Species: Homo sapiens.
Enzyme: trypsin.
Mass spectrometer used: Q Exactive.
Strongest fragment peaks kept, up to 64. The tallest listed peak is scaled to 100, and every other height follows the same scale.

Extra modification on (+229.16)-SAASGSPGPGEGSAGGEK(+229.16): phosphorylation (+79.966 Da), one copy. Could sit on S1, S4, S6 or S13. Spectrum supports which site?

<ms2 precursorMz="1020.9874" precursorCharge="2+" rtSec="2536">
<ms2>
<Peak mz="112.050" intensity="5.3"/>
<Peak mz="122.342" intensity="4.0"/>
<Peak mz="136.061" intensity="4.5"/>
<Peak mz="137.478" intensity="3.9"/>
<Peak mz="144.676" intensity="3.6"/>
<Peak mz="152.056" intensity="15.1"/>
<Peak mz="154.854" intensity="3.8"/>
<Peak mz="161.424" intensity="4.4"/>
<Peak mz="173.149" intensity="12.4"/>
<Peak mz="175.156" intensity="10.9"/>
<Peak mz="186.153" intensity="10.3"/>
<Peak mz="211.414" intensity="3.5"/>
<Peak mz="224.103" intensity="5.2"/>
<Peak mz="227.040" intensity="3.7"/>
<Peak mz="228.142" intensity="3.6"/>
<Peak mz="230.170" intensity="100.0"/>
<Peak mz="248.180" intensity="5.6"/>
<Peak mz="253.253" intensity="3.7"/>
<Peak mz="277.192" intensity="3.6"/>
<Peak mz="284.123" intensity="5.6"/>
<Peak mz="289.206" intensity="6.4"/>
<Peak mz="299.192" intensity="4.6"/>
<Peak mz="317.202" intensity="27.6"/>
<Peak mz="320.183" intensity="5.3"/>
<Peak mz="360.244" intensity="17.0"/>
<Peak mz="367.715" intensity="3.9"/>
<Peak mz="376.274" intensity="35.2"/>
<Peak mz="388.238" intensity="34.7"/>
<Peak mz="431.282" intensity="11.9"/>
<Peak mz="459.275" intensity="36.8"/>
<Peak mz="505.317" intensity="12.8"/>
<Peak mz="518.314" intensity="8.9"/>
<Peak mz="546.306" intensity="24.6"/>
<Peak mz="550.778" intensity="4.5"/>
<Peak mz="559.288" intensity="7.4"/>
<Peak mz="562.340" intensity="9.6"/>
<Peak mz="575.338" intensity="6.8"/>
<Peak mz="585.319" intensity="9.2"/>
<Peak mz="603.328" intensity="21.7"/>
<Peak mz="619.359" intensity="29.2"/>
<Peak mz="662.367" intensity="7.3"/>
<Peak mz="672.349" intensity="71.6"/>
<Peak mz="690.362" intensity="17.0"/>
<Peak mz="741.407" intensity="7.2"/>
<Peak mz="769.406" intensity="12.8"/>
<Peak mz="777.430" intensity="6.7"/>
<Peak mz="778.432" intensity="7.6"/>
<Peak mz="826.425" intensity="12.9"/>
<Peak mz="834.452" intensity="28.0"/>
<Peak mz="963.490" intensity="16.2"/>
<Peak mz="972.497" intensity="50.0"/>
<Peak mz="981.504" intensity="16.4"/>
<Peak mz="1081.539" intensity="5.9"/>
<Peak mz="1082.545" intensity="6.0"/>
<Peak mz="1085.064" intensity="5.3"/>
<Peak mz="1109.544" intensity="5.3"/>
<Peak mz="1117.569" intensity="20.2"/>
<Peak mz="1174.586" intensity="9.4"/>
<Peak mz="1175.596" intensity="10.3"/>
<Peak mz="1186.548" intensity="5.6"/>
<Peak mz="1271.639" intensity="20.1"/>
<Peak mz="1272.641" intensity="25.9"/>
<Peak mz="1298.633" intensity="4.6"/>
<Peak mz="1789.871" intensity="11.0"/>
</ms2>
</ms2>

The location is S6: (+229.16)-SAASGS(+79.97)PGPGEGSAGGEK(+229.16). Checked against b4 at 546.306 and b5 at 603.328: S6 fits, no fit for S4. There is a fit between b1 at 317.202, b2 at 388.238 and b3 at 459.275 and S6, and none between b1 at 317.202, b2 at 388.238 and b3 at 459.275 and S1. S6 fits y7 at 834.452, y10 at 1117.569 and y12 at 1271.639; the alternative, S13, fails to.

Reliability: 99%
Marked peaks: 376.27 (y1), 505.32 (y2), 562.34 (y3), 619.36 (y4), 777.43 (y6), 834.45 (y7), 963.49 (y8), 1117.57 (y10), 559.29 (y10++), 1174.59 (y11), 1271.64 (y12), 317.20 (b1), 388.24 (b2), 459.28 (b3), 546.31 (b4), 603.33 (b5), 550.78 (y10-NH3++), 585.32 (b5-H2O), 672.35 (b6-H3PO4), 769.41 (b7-H3PO4), 826.43 (b8-H3PO4), 1109.54 (b11-H3PO4), 289.21 (a1), 360.24 (a2), 431.28 (a3), 518.31 (a4), 575.34 (a5), 284.12 (int PGE), 230.17 (tag ion), 1175.60 (y11 iso1), 1272.64 (y12 iso1)